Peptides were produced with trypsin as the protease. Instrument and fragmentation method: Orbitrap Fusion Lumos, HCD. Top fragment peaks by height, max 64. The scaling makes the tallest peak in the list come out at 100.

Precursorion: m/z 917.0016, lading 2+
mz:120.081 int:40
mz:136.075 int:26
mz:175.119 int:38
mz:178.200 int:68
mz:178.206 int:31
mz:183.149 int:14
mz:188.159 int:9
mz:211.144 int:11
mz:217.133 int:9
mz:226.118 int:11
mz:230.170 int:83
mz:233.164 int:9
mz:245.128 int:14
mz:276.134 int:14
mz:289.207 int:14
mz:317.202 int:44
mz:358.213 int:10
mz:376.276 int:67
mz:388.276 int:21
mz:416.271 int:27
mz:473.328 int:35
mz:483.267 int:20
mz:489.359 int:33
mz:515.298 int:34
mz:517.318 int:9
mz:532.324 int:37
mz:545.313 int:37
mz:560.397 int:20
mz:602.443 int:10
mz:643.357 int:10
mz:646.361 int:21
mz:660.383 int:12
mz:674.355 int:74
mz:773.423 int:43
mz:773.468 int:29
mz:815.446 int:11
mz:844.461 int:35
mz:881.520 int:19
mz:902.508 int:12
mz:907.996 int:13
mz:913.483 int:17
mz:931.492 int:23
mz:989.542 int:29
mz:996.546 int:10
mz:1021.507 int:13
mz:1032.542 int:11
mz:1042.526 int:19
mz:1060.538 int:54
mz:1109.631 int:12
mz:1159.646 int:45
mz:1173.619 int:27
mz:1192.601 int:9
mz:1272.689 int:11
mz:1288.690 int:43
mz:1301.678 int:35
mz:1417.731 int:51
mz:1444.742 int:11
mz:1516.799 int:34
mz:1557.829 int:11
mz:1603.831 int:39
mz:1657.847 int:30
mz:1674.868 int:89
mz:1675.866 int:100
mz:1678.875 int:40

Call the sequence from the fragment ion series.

Precursor (2+) at m/z 917.0016: neutral mass 1831.989 Da.

Beginning at water plus a proton (19.018), read the y ions from the C-terminus:
y1 175.119: +156.101 = R
y(n) 532.324: +357.205 = residues not identified by this step
y(n) 660.383: +128.059 = Q
y(n) 773.468: +113.085 = L/I
y(n) 902.508: +129.040 = E
y(n) 989.542: +87.034 = S
y(n) 1159.646: +170.104 = possibly A + V, or G + L/I (order not shown)
y(n) 1288.690: +129.044 = E
y(n) 1417.731: +129.041 = E
y(n) 1516.799: +99.068 = V
From the final y ion to the full peptide (MH+): 316.20 = S with the terminal +229.16

b ladder, read from the N-terminal end, beginning with a proton (1.007):
b1 317.202: +316.195 = S with the terminal +229.16
b2 416.271: +99.069 = V
b3 545.313: +129.042 = E
b4 674.355: +129.042 = E
b5 773.423: +99.068 = V
b6 844.461: +71.038 = A
b7 931.492: +87.031 = S
b8 1060.538: +129.046 = E
b9 1173.619: +113.081 = L/I
b10 1301.678: +128.059 = Q

Result: [+229.1629]-SVEEVASELQ[gap 357.205]R, incomplete where a mass is shown. Leu and Ile weigh the same, so both are written L.

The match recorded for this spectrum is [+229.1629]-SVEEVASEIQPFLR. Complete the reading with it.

The gap of 357.205 is PFL, calculated 357.205.
Total: 1831.988 Da calculated, 1831.989 Da from the precursor.

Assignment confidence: almost certain
Assignments: 175.119 y1, 532.324 y4, 660.383 y5, 773.468 y6, 902.508 y7, 989.542 y8, 1159.646 y10, 1288.690 y11, 1417.731 y12, 1516.799 y13, 317.202 b1, 416.271 b2, 545.313 b3, 674.355 b4, 773.423 b5, 844.461 b6, 931.492 b7, 1060.538 b8, 1173.619 b9, 1301.678 b10, 515.298 y4-NH3, 643.357 y5-NH3, 913.483 b7-H2O, 1042.526 b8-H2O, 289.207 a1, 388.276 a2, 517.318 a3, 646.361 a4, 1032.542 a8, 907.996 parent-H2O^2, 217.133 int. PF-CO, 226.118 int. QP, 245.128 int. PF, 358.213 int. PFL, 120.081 Imm-F, 230.170 tag ion